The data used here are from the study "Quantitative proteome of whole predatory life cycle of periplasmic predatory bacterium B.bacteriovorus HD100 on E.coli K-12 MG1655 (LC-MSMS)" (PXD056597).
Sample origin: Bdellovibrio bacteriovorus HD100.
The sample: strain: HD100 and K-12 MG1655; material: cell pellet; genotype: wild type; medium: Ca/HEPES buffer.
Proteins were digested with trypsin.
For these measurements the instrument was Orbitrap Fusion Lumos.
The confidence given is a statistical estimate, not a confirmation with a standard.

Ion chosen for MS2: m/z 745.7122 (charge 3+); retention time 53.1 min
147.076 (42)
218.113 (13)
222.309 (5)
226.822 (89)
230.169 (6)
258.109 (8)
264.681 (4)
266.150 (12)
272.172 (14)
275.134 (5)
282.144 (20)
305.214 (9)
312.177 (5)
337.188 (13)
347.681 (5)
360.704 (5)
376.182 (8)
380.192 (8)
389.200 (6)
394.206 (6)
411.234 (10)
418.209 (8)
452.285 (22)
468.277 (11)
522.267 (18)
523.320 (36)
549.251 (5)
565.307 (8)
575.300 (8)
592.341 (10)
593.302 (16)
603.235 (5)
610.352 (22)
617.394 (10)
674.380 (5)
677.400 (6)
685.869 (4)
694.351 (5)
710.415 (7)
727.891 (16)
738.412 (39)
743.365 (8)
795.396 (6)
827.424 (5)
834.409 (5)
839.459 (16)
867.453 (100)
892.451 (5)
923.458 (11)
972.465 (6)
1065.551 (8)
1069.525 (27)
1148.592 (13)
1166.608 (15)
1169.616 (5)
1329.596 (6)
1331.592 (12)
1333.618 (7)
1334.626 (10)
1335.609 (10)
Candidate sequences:
#1 [+304.2071]-FASQEPTTPPAAGQATTGAQ - 99%
Molecular formula: C90[13C]7H152N24[15N]2O34
Monoisotopic mass: 2234.1140 Da
Precursor error: +0.4 ppm
Explained intensity: 55%
Neutral mass: 2234.115 Da
Identified fragments: 147.076 is y1; 218.113 is y2; 275.134 is y3; 376.182 is y4; 972.465 is y11; 1069.525 is y12; 452.285 is b1; 523.320 is b2; 610.352 is b3; 738.412 is b4; 867.453 is b5; 1065.551 is b7; 1166.608 is b8; 258.109 is y3-NH3; 592.341 is b3-H2O; 1148.592 is b8-H2O; 710.415 is a4; 839.459 is a5; 266.150 is int. PPA; 337.188 is int. PPAA; 394.206 is int. PPAAG; 522.267 is int. PPAAGQ; 305.214 is whole tag